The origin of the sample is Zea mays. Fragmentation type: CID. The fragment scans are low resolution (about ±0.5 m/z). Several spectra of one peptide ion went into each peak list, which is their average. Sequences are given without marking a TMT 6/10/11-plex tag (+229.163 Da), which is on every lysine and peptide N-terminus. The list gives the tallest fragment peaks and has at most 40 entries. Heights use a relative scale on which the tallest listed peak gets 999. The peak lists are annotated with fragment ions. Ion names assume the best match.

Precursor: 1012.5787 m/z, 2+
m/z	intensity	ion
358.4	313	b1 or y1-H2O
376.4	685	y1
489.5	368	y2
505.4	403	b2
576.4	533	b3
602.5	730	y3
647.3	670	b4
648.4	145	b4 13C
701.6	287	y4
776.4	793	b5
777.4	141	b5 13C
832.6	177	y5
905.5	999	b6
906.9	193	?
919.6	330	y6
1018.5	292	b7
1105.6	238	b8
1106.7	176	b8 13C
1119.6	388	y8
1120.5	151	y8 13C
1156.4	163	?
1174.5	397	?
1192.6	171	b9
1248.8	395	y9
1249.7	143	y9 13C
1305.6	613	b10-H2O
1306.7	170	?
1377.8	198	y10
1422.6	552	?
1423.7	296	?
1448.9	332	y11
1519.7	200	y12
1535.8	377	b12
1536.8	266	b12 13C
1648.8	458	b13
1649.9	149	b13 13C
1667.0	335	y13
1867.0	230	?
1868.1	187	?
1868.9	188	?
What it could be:
#1 QFAAEEISSMVLIK, 99%
Formula: C86[13C]8H156N18[15N]2O26S | Calculated mass: 2023.1429 Da | Intensity explained: 83% | Bonds covered: 13 of 13 | From protein: Heat shock 70 kDa protein (HSP70, P11143) | Stretches of unproven order: none